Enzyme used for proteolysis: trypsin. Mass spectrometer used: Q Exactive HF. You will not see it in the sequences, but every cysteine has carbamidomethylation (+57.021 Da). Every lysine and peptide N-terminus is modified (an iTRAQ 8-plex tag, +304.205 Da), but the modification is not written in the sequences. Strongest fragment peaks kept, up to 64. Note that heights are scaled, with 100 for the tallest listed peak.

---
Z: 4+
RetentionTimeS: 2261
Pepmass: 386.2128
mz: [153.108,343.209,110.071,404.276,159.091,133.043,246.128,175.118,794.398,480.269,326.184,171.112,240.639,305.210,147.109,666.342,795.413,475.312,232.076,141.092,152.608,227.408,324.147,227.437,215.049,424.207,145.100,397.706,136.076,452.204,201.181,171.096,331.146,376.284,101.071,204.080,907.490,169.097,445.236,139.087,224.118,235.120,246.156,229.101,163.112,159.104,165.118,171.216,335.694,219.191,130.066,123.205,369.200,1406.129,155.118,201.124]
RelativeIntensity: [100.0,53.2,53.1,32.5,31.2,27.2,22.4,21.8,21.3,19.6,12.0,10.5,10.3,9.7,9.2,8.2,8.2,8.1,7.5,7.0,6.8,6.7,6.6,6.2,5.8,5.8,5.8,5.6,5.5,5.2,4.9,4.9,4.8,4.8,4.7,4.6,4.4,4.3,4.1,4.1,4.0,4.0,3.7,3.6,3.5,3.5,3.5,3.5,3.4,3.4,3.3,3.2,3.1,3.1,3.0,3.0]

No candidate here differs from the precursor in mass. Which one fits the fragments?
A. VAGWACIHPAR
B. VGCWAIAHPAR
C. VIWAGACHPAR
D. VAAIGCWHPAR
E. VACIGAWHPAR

The peptide is VACIGAWHPAR (E).

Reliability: firm, 99%
Ion assignments:
y(1)+: 175.118
y(2)+: 246.156
y(3)+: 343.209
y(4)+: 480.269
y(4)++: 240.639
y(5)+: 666.342
y(6)++: 369.200
y(7)+: 794.398
y(7)++: 397.706
y(8)+: 907.490
b(1)+: 404.276
b(2)+: 475.312
y(3)-NH3+: 326.184
a(1)+: 376.284
internal PA: 169.097
internal IG: 171.112
internal AC-CO: 204.080
internal AC: 232.076
internal HP: 235.120
internal WH: 324.147
internal GAWH: 452.204
imm. H: 110.071
imm. C(cam): 133.043
imm. W: 159.091
cleaved tag: 305.210